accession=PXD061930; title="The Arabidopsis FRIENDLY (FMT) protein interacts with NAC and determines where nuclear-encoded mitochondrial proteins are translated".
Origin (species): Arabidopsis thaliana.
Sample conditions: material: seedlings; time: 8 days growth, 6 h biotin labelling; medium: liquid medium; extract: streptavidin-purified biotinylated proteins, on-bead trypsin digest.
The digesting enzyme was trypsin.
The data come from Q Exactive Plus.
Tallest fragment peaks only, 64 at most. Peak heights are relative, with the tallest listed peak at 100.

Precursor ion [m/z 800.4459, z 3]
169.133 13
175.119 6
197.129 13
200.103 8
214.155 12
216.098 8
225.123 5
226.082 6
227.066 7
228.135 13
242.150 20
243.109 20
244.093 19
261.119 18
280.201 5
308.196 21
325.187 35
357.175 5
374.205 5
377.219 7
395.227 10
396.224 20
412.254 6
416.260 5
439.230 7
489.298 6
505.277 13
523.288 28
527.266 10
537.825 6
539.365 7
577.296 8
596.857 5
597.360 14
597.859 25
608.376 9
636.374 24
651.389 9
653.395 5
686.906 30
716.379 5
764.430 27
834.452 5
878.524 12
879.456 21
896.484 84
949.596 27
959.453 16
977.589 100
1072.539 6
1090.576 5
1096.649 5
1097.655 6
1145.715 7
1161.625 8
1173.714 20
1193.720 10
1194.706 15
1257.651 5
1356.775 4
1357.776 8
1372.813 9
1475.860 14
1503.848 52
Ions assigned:
m/z 261.119: y2
m/z 374.205: y3
m/z 896.484: y8
m/z 539.365: b5
m/z 878.524: b9
m/z 977.589: b10
m/z 489.298: b10^2
m/z 537.825: b11^2
m/z 1173.714: b12
m/z 651.389: b13^2
m/z 1372.813: b14
m/z 686.906: b14^2
m/z 1503.848: b15
m/z 243.109: y2-H2O
m/z 244.093: y2-NH3
m/z 357.175: y3-NH3
m/z 879.456: y8-NH3
m/z 949.596: a10
m/z 1145.715: a12
m/z 1475.860: a15
m/z 169.133: internal VP-CO
m/z 197.129: internal VP
m/z 200.103: internal QA
m/z 214.155: internal QL-CO
m/z 216.098: internal SQ
m/z 228.135: internal VQ
m/z 242.150: internal QL
m/z 308.196: internal PPL
m/z 325.187: internal PVQ
m/z 395.227: internal PPLS
m/z 396.224: internal PVQA
m/z 439.230: internal PQGGV
m/z 523.288: internal PPLSQ
m/z 527.266: internal PVQAM
m/z 636.374: internal PPLSQL
Candidate: GLLVRPQGGVPVQAMPPLSQLQN (0.90)
PTMs: none
Mass error: +0.2 ppm
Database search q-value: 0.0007
Precursor neutral mass: 2398.316 Da
Cleavage: one end was not made by the enzyme